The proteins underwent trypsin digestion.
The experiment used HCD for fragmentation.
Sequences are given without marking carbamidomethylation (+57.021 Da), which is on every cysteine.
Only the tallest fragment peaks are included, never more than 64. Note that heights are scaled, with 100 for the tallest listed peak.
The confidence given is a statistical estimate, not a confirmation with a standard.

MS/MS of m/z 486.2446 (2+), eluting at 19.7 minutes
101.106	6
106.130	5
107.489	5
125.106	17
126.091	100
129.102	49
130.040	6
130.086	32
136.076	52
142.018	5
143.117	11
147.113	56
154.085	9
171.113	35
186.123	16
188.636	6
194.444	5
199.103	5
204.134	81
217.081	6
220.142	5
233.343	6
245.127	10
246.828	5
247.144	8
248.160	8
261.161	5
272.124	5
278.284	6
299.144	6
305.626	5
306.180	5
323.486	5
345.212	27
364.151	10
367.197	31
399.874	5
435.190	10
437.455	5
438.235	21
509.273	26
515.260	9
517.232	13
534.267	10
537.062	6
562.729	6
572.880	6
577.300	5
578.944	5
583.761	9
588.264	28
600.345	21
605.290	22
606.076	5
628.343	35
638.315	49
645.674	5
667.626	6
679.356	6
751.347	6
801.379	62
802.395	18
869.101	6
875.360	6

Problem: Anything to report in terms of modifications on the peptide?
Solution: Yes: acetylation on the N-terminus.

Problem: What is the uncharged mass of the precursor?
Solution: The m/z less the proton mass (1.00728), all multiplied by 2, is 970.475 Da.

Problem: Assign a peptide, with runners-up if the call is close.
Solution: [+42.0106]-KYEAAYGK
P(correct): 99%

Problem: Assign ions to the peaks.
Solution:
- immonium K, 101.106
- y1-H2O+, 129.102
- y1-NH3+, 130.086
- immonium Y, 136.076
- a1+, 143.117
- y1+, 147.113
- b1+, 171.113
- y2-H2O+, 186.123
- y2+, 204.134
- EAA internal, 272.124
- a2+, 306.180
- YEA internal, 364.151
- y3+, 367.197
- YEAA internal, 435.190
- y4+, 438.235
- y5+, 509.273
- b4-NH3+, 517.232
- a5+, 577.300
- b5-NH3+, 588.264
- b5+, 605.290
- y6+, 638.315
- y7+, 801.379

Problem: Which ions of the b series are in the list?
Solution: b1 and b5.

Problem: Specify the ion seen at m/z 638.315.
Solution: The ion y6+ accounts for m/z 638.315: the last 6 residues (EAAYGK), charge 1+.

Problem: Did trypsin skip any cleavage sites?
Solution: 1 (after K1).

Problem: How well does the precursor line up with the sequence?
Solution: Computed m/z 486.2453, giving -1.4 ppm error.